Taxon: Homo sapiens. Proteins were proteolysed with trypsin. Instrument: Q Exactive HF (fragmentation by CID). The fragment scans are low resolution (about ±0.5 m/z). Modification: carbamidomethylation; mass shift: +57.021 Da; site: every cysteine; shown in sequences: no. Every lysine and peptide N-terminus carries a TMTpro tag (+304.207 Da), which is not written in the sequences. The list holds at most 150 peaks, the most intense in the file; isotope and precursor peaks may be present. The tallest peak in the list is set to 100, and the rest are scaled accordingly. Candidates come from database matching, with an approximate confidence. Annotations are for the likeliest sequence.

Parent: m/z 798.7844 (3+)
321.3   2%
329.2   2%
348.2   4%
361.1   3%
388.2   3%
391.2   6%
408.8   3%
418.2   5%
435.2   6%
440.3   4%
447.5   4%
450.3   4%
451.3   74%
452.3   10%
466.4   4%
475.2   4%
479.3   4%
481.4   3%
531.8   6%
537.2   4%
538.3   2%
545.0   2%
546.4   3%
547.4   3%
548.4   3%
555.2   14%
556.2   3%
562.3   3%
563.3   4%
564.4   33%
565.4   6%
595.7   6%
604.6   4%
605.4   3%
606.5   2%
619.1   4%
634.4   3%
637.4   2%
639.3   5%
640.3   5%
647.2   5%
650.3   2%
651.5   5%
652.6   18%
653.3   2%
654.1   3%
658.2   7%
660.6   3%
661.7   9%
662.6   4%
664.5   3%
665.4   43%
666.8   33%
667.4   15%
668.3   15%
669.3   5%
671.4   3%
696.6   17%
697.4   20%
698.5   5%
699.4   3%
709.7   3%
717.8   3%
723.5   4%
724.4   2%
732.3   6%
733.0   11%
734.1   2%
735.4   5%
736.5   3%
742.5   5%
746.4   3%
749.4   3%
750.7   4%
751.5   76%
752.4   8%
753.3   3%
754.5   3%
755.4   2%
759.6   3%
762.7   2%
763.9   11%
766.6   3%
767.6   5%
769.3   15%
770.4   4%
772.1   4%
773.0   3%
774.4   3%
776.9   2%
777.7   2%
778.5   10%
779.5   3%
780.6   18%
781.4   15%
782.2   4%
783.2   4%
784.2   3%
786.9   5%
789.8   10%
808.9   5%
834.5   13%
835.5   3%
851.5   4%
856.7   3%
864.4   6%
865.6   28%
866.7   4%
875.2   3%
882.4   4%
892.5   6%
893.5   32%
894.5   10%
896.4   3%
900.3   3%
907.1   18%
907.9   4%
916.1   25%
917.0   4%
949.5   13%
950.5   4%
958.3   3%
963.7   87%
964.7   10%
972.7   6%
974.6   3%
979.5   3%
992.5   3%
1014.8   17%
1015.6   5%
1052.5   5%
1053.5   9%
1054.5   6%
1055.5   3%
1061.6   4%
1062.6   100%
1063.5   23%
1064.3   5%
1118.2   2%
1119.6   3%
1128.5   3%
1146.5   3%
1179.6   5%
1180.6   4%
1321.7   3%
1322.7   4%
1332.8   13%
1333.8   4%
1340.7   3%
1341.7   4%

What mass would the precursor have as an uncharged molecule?
Applying (m/z − 1.00728) × 3 yields 2393.331 Da.

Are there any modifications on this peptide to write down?
No reportable modification.

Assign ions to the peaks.
451.3 (y1 +K), 564.4 (y2 +L), 665.4 (y3 +T), 778.5 (y4 +I), 893.5 (y5 +D), 1332.8 (y9), 666.8 (y9++), 634.4 (b3 +SNQ), 735.4 (b4 +T), 834.5 (b5 +V), 949.5 (b6 +D), 1062.6 (b7 +I), 751.5 (b11++), 865.6 (b13++ +DI), 916.1 (b14++ +T), 907.1 (b14-H2O++), 963.7 (b15-H2O++), 452.3 (y1 13C), 565.4 (y2 13C), 779.5 (y4 13C), 835.5 (b5 13C), 894.5 (y5 13C), 950.5 (b6 13C), 1063.5 (b7 13C), 1333.8 (y9 13C)

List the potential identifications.
SNQTVDIPENVDITLK
Confidence in the match: very high
Competing matches: none

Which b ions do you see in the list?
b3, b4, b5, b6, b7, b11, b13 and b14.

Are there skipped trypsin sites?
The peptide contains none.

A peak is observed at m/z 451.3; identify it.
mz=451.3; ion=y1; description=the last residue (K), charge 1+